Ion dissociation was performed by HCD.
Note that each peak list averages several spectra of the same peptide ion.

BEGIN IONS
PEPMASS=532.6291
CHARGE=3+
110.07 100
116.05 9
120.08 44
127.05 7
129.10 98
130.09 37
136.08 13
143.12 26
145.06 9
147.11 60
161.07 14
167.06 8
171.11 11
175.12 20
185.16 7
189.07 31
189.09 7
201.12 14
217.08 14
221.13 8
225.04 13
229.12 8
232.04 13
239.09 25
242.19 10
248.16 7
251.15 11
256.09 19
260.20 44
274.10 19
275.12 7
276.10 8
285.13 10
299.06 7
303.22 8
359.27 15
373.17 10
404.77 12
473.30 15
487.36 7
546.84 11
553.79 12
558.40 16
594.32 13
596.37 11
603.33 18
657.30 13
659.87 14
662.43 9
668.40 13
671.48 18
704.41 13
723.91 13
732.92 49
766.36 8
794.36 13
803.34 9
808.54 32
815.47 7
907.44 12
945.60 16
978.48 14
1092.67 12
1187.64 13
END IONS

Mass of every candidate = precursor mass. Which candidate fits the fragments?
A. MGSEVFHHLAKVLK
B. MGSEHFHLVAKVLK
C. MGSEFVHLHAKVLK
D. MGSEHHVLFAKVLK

Answer: A, MGSEVFHHLAKVLK. Count of matched b and y ions: 17 for A, 10 for B, 14 for C and 10 for D.

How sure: confident
Ions assigned: imm H 110.07 | imm F 120.08 | int(GS-18) 127.05 | y1-18 129.10 | y1-17 130.09 | int(GS) 145.06 | y1 147.11 | a2 161.07 | b2 189.07 | int(SE-28) 189.09 | int(EV-28) 201.12 | int(SE) 217.08 | int(EV) 229.12 | y2-18 242.19 | int(HL) 251.15 | int(GSE-18) 256.09 | y2 260.20 | int(GSE) 274.10 | int(HH) 275.12 | b3 276.10 | int(FH) 285.13 | y3 359.27 | int(GSEV) 373.17 | y7^2 404.77 | y8^2 473.30 | y4 487.36 | y9^2 546.84 | y5 558.40 | y10^2 596.37 | y6 671.48 | y12^2 704.41 | y13-18^2 723.91 | y13^2 732.92 | y7 808.54 | y8 945.60 | y9 1092.67